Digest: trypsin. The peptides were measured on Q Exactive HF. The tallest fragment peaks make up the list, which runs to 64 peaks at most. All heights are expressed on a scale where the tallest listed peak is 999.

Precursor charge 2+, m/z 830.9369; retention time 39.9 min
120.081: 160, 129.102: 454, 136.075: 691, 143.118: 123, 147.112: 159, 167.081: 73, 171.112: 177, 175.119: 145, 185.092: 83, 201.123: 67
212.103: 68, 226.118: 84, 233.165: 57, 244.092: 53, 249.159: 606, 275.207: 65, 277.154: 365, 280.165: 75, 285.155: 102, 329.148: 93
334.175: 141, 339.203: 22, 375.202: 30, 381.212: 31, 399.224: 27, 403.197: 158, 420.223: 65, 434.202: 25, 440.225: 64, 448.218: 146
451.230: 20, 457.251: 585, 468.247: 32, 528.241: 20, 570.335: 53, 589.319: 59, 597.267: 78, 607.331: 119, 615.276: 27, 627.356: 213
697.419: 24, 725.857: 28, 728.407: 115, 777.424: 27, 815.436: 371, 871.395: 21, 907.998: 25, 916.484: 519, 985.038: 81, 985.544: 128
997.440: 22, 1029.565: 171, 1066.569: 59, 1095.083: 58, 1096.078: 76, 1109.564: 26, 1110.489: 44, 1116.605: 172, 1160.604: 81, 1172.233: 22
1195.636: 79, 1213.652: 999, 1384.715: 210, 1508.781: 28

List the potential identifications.
YLGNPSLTSTGIPNAR
Estimated confidence: 99%

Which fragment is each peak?
136.075: imm Y
143.118: internal-LG-28
167.081: internal-PS-18
171.112: internal-LG
175.119: y1
185.092: internal-PS
201.123: internal-SL
212.103: internal-NP
249.159: a2
277.154: b2
285.155: internal-LGN
334.175: b3
399.224: internal-PSLT
420.223: a4
440.225: y4-17
448.218: b4
457.251: y4
528.241: b5-17
570.335: y5
607.331: y12(2+)
615.276: b6-17
627.356: y6
728.407: y7
815.436: y8
916.484: y9
1029.565: y10
1116.605: y11
1195.636: y12-18
1213.652: y12
1384.715: y14

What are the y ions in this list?
y1, y4, y5, y6, y7, y8, y9, y10, y11, y12 and y14.

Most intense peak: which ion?
The signal at m/z 1213.652 is annotated y12: the last 12 residues (PSLTSTGIPNAR), charge 1+.

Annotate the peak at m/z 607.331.
m/z 607.331 is identified as y12(2+), representing the last 12 residues (PSLTSTGIPNAR), charge 2+.

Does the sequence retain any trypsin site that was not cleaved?
No, none.